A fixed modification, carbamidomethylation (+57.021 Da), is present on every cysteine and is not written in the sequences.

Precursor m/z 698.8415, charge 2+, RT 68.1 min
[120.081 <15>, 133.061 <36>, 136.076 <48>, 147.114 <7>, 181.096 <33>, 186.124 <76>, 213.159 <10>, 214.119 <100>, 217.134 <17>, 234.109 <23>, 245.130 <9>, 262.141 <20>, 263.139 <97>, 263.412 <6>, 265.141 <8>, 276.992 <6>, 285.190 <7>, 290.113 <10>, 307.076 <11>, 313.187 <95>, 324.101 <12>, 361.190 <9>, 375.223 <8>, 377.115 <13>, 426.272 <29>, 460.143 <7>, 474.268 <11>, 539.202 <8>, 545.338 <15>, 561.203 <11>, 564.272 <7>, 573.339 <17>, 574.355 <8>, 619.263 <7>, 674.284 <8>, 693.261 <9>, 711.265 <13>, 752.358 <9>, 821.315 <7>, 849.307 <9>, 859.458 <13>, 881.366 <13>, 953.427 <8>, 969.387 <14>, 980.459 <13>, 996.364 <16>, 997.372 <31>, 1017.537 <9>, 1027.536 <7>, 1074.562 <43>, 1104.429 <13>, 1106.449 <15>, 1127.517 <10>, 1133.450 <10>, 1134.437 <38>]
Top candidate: NVVLFIGDGM[+15.9949]TTN (0.99)
Modifications: oxidation on M10
Calculated monoisotopic mass: 1395.6704 Da
Observed mass: 1395.668 Da
Cleavage: one end was not made by the enzyme
Order taken from the database: N1-V2, G7-T11
What each peak is: b2 (214.12); b3 (313.19); a2 (186.12); y1 (133.06); b4 (426.27); y2 (234.11); b5 (573.34); F immonium (120.08); internal GDGM[+15.9949] (377.12); y7 (711.27); a3 (285.19)

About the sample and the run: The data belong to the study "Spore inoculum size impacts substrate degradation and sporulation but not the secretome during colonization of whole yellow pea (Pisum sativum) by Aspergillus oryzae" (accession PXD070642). The study's record names Lathyrus oleraceus and Aspergillus oryzae RIB40. Sample details: material: aqueous extract of colonized pea; time: 7 days; medium: whole yellow pea (solid-state fermentation). The digesting enzyme was trypsin. Instrument: Orbitrap Exploris 480.